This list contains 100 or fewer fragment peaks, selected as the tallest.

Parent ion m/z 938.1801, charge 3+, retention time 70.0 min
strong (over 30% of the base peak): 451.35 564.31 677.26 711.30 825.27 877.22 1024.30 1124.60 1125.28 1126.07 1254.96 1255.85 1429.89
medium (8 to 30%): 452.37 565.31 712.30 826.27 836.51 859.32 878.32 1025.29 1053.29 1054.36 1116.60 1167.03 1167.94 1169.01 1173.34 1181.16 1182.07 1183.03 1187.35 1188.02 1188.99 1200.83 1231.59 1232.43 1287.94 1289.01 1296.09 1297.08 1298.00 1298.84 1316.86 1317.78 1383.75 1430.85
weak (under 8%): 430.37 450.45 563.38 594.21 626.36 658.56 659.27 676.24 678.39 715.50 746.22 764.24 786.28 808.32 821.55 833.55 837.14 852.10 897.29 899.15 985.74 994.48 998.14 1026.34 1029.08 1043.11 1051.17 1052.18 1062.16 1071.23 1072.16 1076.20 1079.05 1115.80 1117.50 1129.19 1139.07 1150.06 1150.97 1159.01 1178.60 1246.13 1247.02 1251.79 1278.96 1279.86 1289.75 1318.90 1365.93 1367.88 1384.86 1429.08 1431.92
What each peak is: y1 451.35, y3 711.30, y4 825.27, y9 1383.75, b4 677.26, b5 764.24, b10 1429.89, b10^2 715.50, b15^2 994.48, b18^2 1182.07, b6-18 859.32, y2 or b3 564.31, y16^2 or b17^2 1125.28, y1 iso1 452.37, b4 iso1 678.39, y3 iso1 712.30, y4 iso1 826.27, y9 iso1 1384.86, b10 iso1 1430.85
Putative peptide: [iTRAQ8plex]-STAISLFYELSENDLNFIK[iTRAQ8plex]
Certainty: 0.99
Next best: none in contention
PTMs: an iTRAQ 8-plex tag on the N-terminus and an iTRAQ 8-plex tag on K19
Formula: C115[13C]14H202N28[15N]2O39
Calculated mass: 2811.5156 Da
Explained intensity: 37%
Bond coverage: 6 of 18
Source protein: Elongation factor 2 (Eef2, P05197)
Residues: 72-90
Neutral mass: 2811.518 Da

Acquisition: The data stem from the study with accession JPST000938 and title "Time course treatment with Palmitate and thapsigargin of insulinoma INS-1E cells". The sample derives from Rattus rattus. Conditions of this sample: material: INS-1E insulinoma cells; strain: INS-1E. Enzyme: trypsin. Data were collected with CID fragmentation on LTQ Orbitrap Velos. Fragment masses are of low resolution, good to about 0.5 m/z.